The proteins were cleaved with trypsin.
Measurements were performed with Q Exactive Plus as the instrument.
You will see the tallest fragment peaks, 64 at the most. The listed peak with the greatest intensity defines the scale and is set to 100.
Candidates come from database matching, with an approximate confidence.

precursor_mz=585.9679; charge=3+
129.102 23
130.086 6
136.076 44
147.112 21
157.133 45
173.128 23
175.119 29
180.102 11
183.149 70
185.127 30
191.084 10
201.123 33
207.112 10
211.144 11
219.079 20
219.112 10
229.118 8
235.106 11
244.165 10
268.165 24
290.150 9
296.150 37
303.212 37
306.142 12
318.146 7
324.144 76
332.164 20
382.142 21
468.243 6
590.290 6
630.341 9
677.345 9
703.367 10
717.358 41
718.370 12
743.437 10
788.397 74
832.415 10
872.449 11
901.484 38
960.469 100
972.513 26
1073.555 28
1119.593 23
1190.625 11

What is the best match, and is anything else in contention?
ALM[+15.9949]AYAFALAGNQDKR - 0.99

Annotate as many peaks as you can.
175.12 = y1, 303.21 = y2, 717.36 = y6, 788.40 = y7, 901.48 = y8, 972.51 = y9, 1119.59 = y10, 1190.63 = y11, 677.35 = y12^2, 185.13 = b2, 332.16 = b3, 268.17 = b3-CH4SO, 157.13 = a2, 290.15 = internal-AFA, 306.14 = internal-AYA, 382.14 = internal-M[+15.9949]AY, 136.08 = imm Y

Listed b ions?
b2 and b3.

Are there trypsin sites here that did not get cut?
1 (after K15).

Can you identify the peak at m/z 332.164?
m/z 332.164 is assigned as b3, that is, the first 3 residues (ALM), charge 1+.

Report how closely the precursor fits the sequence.
Error +2.5 ppm vs. calculated m/z 585.9664.